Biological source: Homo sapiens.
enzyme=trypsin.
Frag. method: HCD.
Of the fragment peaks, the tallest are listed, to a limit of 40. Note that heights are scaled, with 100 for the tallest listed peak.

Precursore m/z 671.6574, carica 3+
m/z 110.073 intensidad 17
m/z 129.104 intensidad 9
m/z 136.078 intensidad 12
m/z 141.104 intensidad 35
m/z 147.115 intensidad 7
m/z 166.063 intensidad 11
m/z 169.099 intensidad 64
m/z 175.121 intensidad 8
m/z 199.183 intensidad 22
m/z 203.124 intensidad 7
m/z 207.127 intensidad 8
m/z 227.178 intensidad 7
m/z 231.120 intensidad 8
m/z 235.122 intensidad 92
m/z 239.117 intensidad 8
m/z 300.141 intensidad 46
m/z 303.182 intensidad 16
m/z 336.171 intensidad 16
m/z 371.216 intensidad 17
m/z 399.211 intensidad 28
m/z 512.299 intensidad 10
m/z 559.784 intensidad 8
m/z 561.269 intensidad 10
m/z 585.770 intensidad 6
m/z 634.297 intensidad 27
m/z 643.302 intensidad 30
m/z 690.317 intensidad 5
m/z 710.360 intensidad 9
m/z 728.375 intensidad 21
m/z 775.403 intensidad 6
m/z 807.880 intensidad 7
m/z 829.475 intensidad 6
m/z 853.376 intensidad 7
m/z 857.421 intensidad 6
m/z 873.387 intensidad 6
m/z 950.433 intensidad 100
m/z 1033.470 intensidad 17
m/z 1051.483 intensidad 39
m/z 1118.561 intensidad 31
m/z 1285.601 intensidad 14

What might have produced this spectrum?
PAMVLTDPHTPYEEEQR [99%]

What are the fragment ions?
* 950.433 = y7
* 235.122 = internal-PH
* 169.099 = b2
* 300.141 = b3
* 1051.483 = y8
* 141.104 = a2
* 643.302 = y10++
* 399.211 = b4
* 634.297 = y10-H2O++
* 728.375 = b7
* 371.216 = a4
* 110.073 = imm(H)
* 1033.470 = y8-H2O
* 336.171 = internal-PHT
* 303.182 = y2
* 1285.601 = y10
* 136.078 = imm(Y)
* 512.299 = b5
* 561.269 = y4
* 710.360 = b7-H2O
* 239.117 = internal-HT
* 207.127 = internal-PH-CO
* 231.120 = internal-MV
* 175.121 = y1
* 807.880 = y13++
* 203.124 = internal-MV-CO
* 853.376 = y6
* 585.770 = y9-H2O++
* 857.421 = y14++
* 690.317 = y5

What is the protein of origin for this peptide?
Interleukin-17 receptor A (IL17RA, Q96F46), residues 771 to 787.